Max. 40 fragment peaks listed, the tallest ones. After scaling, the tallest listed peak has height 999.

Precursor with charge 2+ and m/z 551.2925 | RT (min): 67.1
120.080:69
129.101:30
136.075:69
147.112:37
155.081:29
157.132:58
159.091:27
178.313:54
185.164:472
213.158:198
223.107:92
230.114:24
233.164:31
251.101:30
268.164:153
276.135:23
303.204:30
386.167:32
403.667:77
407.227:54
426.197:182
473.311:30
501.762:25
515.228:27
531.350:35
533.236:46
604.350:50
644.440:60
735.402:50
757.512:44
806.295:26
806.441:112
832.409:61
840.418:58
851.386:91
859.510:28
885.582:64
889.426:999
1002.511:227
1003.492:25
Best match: VLGC[+125.0477]MGLGVK (99%)
Elemental formula: C48H84N12O13S2
Monoisotopic mass: 1100.5722 Da
Precursor mass error: -1.6 ppm
Intensity explained: 56%
Bond coverage: 7 of 9
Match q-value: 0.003
Peptide ends: one end was not made by the enzyme
Peaks accounted for:
m/z 147.112: y1
m/z 303.204: y3
m/z 473.311: y5
m/z 604.350: y6
m/z 832.409: y7
m/z 889.426: y8
m/z 1002.511: y9
m/z 501.762: y9^2+
m/z 213.158: b2
m/z 129.101: y1-18
m/z 185.164: a2

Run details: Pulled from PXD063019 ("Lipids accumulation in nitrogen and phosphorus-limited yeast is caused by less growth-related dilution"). The study covers Yarrowia lipolytica and Rhodotorula toruloides. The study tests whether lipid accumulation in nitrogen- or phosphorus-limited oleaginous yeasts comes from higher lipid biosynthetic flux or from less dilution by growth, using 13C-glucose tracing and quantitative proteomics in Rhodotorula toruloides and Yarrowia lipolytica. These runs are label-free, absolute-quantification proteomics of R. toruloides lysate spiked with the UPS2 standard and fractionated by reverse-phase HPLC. The peptides result from digestion with trypsin. The spectra were recorded with HCD fragmentation.